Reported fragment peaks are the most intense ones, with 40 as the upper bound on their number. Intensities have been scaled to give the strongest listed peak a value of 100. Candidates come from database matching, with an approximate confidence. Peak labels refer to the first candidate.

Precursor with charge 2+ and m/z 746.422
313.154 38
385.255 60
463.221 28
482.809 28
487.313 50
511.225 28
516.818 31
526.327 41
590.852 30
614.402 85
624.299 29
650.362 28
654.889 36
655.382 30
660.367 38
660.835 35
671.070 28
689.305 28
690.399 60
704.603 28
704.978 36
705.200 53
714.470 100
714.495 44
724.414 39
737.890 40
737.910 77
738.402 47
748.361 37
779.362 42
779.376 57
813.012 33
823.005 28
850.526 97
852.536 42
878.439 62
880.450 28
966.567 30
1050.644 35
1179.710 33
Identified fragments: 385.255 y3+ | 614.402 y5+ | 850.526 y7+ | 1050.644 y9+ | 313.154 b3+ | 779.362 b7+ | 878.439 b8+ | 516.818 y9-H2O++ | 511.225 b5-H2O+ | 624.299 b6-H2O+ | 650.362 b12-H2O++ | 737.910 parent-NH3++
Best candidate: [+42.0106]-AAQESLHVKTPLR, probability 99%
Modifications: acetylation on the N-terminus
Calculated mass: 1490.8205 Da
Matched intensity: 36%
Protein match: L-serine dehydratase/L-threonine deaminase (Sds, Q8VBT2)
Location: 2-14
Taxon: Mus musculus

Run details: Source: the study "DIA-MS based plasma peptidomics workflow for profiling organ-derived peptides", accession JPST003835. This sample is of Mus musculus origin. Conditions of this sample: material: liver; extract: endogenous peptide extract. Measurement was carried out with no protease digestion. Mass spectrometer used: timsTOF HT.